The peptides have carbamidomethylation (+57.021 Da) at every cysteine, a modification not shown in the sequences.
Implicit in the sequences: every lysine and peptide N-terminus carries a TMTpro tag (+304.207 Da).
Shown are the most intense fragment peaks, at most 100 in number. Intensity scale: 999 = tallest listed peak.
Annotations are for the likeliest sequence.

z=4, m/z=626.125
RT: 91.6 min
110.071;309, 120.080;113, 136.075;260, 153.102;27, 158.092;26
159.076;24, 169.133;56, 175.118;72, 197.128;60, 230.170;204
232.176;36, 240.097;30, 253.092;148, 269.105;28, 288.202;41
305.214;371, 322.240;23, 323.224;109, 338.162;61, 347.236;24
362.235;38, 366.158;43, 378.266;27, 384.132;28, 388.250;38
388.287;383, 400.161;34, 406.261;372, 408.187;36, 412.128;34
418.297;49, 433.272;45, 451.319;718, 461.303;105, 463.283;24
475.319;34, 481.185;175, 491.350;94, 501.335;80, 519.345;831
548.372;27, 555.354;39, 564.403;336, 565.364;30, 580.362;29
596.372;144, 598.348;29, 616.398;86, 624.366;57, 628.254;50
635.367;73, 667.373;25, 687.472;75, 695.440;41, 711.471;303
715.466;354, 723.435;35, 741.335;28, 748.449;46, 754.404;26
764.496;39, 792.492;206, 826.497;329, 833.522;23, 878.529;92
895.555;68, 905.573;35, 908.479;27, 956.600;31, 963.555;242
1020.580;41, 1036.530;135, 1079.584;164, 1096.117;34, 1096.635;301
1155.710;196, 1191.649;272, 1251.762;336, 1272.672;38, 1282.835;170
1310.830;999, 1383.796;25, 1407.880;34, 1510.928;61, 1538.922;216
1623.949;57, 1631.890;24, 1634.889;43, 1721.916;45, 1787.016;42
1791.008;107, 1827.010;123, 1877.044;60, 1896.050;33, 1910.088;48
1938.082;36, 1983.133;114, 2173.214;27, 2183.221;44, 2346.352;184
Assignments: {"451.319": "y1 +K", "564.403": "y2 +L", "711.471": "y3 +F", "826.497": "y4 +D", "963.555": "y5 +H", "1191.649": "y7 +PM", "1623.949": "y8 +K", "1787.016": "y9 +Y", "1983.133": "y11 +PV", "406.261": "b1 +T", "519.345": "b2 +I", "616.398": "b3 +P", "715.466": "b4 +V", "878.529": "b5 +Y", "1310.830": "b6 +K", "1407.880": "b7 +P", "1538.922": "b8 +M", "1791.008": "b10 +HD", "1938.082": "b11 +F", "501.335": "b2-H2O", "695.440": "b7-H2O^2+", "378.266": "a1", "491.350": "a2", "687.472": "a4", "1282.835": "a6", "1510.928": "a8", "1910.088": "a11", "169.133": "PV-CO internal", "197.128": "PV internal", "253.092": "HD internal", "269.105": "MH internal", "366.158": "PMH internal", "384.132": "MHD internal", "400.161": "HDF internal", "481.185": "PMHD internal", "596.372": "YK internal", "628.254": "PMHDF internal", "741.335": "PMHDFL internal", "792.492": "PVYK internal", "1020.580": "PVYKPM internal", "110.071": "imm(H)", "120.080": "imm(F)", "136.075": "imm(Y)", "305.214": "tag ion"}
Proposed peptide: TIPVYKPMHDFLK
Assignment confidence: near certain
Chemical formula: C100[13C]21H192N20[15N]6O27S
Monoisotopic mass: 2500.4698 Da
Bonds covered: 12 of 12
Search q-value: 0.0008
Organism: Mus musculus
Observed mass: 2500.471 Da
Specificity: one end was not made by the enzyme

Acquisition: Source species: Mus musculus. Conditions of this sample: material: chondrocytes; extract: total protein (unenriched); fraction: 10. Digestion protease: trypsin. Mass spectrometer used: Orbitrap Fusion Lumos.